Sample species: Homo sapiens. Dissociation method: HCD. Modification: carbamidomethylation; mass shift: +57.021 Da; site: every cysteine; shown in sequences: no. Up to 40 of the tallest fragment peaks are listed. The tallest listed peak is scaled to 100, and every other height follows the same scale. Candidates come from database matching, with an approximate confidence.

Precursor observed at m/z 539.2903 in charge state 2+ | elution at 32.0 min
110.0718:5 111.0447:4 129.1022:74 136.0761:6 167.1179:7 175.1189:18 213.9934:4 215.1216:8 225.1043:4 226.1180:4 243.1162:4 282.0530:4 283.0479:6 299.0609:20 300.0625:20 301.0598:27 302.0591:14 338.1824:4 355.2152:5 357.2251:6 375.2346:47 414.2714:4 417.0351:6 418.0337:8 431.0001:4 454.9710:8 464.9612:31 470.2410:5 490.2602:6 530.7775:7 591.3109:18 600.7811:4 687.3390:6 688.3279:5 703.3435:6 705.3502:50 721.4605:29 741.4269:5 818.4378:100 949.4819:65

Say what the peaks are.
y1 (175.1189), y3 (375.2346), y4 (490.2602), y5 (591.3109), y6 (705.3502), y7 (818.4378), y8 (949.4819), b6 (703.3435), y3-H2O (357.2251), y6-H2O (687.3390), y6-NH3 (688.3279), b2-NH3 (243.1162), b3-H2O (355.2152), b4-NH3 (470.2410), prec-NH3++ (530.7775)

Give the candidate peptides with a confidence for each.
KMINTDLSR (very strong, 99%)

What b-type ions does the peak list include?
b6.

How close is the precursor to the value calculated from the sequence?
The calculated value is m/z 539.2897, and the resulting error is +1.1 ppm.

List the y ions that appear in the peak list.
y1, y3, y4, y5, y6, y7 and y8.

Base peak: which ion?
m/z 818.4378 corresponds to y7, i.e. the last 7 residues (INTDLSR), charge 1+.